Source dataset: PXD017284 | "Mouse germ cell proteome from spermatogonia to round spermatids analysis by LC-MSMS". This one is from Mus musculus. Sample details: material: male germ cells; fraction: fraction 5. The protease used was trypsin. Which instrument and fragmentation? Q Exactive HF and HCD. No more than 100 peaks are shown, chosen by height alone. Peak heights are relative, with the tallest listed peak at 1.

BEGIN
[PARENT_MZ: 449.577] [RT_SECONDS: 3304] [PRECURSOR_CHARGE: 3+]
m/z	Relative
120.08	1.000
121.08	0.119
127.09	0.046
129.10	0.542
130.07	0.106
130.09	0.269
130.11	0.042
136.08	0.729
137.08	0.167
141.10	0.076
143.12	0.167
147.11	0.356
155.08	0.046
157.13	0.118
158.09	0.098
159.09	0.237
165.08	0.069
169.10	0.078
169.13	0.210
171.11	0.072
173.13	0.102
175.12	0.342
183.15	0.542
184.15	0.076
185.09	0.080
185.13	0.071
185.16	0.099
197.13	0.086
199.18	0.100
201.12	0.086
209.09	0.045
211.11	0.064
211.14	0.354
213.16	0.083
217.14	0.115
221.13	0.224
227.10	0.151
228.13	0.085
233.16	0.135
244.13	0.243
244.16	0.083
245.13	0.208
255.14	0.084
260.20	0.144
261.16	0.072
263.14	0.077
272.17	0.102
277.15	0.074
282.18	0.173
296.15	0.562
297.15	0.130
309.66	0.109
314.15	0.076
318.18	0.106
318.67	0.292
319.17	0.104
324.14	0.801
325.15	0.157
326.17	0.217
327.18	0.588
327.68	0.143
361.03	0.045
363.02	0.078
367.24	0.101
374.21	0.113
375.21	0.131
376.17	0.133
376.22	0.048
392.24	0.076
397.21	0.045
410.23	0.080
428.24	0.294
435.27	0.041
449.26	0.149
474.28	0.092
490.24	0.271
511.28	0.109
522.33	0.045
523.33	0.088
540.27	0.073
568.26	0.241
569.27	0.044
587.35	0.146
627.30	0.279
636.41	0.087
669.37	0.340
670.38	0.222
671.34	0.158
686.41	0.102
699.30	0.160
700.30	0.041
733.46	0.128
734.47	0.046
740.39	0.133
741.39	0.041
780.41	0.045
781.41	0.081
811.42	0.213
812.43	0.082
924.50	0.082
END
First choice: PLDPLALHSMPR, probability 0.99
Intensity explained: 19%
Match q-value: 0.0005
Protein match: E3 SUMO-protein ligase PIAS4 (Pias4, Q9JM05)
Protein's organism: Mus musculus
Order not shown by the fragments: P1-L2, S9-M10
Ions assigned: 183.15: a2; 211.14: b2; 175.12: y1; 627.30: y5; 490.24: y4; 326.17: b3; 811.42: y7; 740.39: y6; 511.28: y9²⁺; 272.17: y2; 158.09: y1-NH3; 255.14: y2-NH3; 812.43: y7 isotope; 924.50: y8; 314.15: y5²⁺; 184.15: a2 isotope; 397.21: y7-H2O²⁺; 741.39: y6 isotope